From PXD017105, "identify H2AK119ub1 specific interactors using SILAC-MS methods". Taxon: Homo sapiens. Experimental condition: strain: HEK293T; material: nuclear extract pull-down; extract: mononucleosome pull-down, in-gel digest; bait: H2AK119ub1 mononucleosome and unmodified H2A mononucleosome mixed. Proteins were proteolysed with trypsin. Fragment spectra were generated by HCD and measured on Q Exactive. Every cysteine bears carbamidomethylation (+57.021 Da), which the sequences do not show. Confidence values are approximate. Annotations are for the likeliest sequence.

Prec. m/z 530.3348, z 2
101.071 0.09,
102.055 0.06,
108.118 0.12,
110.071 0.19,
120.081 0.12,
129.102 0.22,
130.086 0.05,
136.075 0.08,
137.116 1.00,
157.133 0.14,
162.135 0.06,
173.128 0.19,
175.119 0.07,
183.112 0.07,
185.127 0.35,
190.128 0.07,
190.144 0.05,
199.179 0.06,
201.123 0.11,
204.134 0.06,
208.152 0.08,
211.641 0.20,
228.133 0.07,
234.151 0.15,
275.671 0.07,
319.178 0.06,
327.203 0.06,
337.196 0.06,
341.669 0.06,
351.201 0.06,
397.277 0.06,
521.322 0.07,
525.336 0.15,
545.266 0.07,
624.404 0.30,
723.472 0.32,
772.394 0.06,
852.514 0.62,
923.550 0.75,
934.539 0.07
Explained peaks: y1+ +R(+10) at 185.127; y3+ +VI at 397.277; y4+ +Q at 525.336; y5+ +V at 624.404; y6+ +V at 723.472; y7+ +E at 852.514; y8+ +A at 923.550; b2+ +K(+8)A at 208.152; b3+ +E at 337.196; b2-H2O+ at 190.144; p-H2O++ at 521.322; int(VQ) at 228.133; int(VVQ) at 327.203; imm. Q at 101.071; imm. E at 102.055
Top candidate: K(+8)AEVVQVIR(+10)
Match confidence: 0.99
Modified residues: a heavy SILAC label on K1 and a heavy SILAC label on R9 | Elemental formula: C34[13C]12H84N8[15N]6O13 | Monoisotopic mass: 1058.6567 Da | Precursor mass error: -1.6 ppm | Share of listed intensity explained: 48% | Species: Homo sapiens | Neutral mass: 1058.655 Da